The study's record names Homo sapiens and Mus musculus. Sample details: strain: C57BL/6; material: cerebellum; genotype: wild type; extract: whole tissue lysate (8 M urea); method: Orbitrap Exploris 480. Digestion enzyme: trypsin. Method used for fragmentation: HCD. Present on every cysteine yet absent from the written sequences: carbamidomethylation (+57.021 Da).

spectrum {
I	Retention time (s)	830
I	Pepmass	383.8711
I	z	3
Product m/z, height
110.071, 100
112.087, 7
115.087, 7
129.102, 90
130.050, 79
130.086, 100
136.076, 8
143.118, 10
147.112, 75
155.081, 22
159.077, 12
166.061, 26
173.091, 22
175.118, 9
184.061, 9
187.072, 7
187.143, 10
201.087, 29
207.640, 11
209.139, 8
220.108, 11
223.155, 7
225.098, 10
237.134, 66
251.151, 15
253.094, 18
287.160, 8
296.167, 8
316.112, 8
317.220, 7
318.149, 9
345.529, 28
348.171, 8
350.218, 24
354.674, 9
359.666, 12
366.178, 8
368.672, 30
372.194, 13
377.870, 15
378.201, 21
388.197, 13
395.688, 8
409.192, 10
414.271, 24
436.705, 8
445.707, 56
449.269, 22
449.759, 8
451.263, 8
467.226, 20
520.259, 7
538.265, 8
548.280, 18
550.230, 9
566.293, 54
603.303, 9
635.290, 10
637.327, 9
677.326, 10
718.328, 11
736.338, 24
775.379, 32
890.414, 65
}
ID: DHRPETPGIK
P(correct): 99%
Could also be: none close
Modifications: none
Precursor mass error: -2.0 ppm
Cleavages seen: 8 of 9
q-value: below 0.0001
From protein: PH and SEC7 domain-containing protein 3 (Psd3, Q2PFD7)
Species: Mus musculus
Order taken from the database: P4-E5
Identified fragments:
m/z 147.112: y1
m/z 317.220: y3
m/z 414.271: y4
m/z 207.640: y4^2+
m/z 345.529: y9^3+
m/z 253.094: b2
m/z 409.192: b3
m/z 635.290: b5
m/z 318.149: b5^2+
m/z 736.338: b6
m/z 368.672: b6^2+
m/z 890.414: b8
m/z 445.707: b8^2+
m/z 129.102: y1-H2O
m/z 130.086: y1-NH3
m/z 718.328: b6-H2O
m/z 359.666: b6-H2O^2+
m/z 436.705: b8-H2O^2+
m/z 225.098: a2
m/z 377.870: prec-H2O^3+
m/z 378.201: prec-NH3^3+
m/z 155.081: int(PG)
m/z 110.071: immonium H
m/z 112.087: immonium R-NH3